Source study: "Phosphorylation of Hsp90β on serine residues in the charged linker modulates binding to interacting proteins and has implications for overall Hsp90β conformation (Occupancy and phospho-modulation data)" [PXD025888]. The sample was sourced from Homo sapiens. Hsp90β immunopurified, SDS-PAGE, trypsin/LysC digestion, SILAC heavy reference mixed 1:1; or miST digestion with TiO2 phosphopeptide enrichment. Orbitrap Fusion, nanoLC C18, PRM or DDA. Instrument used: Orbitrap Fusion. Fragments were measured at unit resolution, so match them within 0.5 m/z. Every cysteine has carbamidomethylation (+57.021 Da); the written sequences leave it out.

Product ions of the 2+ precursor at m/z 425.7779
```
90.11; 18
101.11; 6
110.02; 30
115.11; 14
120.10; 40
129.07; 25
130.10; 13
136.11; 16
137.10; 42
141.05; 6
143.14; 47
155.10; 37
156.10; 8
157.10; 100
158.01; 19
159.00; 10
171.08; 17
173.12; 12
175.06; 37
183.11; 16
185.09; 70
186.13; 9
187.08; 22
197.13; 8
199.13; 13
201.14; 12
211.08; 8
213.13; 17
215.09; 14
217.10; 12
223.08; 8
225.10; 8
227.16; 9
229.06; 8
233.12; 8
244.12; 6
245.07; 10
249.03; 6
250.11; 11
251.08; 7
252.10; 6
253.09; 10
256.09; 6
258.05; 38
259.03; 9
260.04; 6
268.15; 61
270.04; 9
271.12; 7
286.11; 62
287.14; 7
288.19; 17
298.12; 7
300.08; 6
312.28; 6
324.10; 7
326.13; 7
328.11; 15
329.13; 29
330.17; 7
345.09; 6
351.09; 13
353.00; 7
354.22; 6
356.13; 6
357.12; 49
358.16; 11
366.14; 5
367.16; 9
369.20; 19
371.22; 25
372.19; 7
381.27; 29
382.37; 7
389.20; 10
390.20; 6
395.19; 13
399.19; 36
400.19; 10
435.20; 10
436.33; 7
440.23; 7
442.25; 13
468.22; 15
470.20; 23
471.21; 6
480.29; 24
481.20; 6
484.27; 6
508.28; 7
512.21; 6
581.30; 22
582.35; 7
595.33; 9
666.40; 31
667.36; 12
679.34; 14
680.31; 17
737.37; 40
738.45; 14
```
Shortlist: {"LAADVILK(+8)": 0.99}
PTMs: a heavy SILAC label on K8
Monoisotopic mass: 849.5415 Da
Precursor mass error: -0.3 ppm
Share of listed intensity explained: 35%
From protein: Protein CIP2A (CIP2A, Q8TCG1)
Organism: Homo sapiens
Neutral mass: 849.541 Da
Residues the ladder does not order: none
Explained peaks:
  137.10 y1-H2O+
  155.10 y1+
  157.10 a2+
  185.09 b2+
  250.11 y2-H2O+
  256.09 b3+
  268.15 y2+
  298.12 y5++
  369.20 y7++
  371.22 b4+
  372.19 b4+ isotope
  381.27 y3+
  382.37 y3+ isotope
  470.20 b5+
  471.21 b5+ isotope
  480.29 y4+
  481.20 y4+ isotope
  595.33 y5+
  666.40 y6+
  667.36 y6+ isotope
  737.37 y7+
  738.45 y7+ isotope